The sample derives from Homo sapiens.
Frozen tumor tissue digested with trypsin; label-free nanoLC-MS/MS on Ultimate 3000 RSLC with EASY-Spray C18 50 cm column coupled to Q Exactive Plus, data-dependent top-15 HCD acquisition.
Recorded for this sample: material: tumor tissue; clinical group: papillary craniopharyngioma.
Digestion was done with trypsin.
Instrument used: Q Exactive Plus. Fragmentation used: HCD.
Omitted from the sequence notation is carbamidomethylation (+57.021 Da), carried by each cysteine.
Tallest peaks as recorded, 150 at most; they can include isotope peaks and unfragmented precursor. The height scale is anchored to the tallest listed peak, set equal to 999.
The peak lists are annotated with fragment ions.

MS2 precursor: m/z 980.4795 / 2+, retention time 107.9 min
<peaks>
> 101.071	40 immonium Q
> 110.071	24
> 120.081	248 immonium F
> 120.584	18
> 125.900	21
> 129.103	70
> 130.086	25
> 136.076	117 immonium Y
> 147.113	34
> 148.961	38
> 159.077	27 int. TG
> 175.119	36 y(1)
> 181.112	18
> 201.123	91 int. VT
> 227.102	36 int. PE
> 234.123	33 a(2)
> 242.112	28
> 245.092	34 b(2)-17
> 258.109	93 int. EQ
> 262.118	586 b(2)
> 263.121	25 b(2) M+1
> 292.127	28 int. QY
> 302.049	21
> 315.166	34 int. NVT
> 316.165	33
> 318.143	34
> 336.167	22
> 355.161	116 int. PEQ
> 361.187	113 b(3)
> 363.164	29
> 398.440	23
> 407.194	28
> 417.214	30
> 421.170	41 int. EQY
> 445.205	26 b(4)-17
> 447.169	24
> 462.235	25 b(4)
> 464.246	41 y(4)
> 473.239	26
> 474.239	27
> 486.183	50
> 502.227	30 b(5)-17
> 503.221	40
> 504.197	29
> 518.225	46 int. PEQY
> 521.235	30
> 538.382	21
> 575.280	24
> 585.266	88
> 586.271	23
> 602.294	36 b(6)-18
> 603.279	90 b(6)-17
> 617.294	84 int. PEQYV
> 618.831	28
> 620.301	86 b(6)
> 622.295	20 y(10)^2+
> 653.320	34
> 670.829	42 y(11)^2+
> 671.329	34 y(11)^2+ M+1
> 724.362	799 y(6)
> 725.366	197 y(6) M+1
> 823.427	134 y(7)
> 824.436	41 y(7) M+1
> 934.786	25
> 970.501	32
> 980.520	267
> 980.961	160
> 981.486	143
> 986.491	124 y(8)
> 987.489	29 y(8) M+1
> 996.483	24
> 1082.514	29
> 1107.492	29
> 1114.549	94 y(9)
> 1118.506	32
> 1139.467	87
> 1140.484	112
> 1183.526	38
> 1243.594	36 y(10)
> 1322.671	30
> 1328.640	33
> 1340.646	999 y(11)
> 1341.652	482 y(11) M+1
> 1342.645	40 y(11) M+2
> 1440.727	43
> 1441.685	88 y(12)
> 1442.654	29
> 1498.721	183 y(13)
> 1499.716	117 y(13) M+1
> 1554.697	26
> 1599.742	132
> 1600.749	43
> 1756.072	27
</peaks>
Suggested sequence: FNVTGTPEQYVPYSTTR
Assignment confidence: confident, 99%
Modified residues: none; Precursor mass error: +3.6 ppm; Explained intensity: 71%; Species: Homo sapiens; Observed mass: 1958.944 Da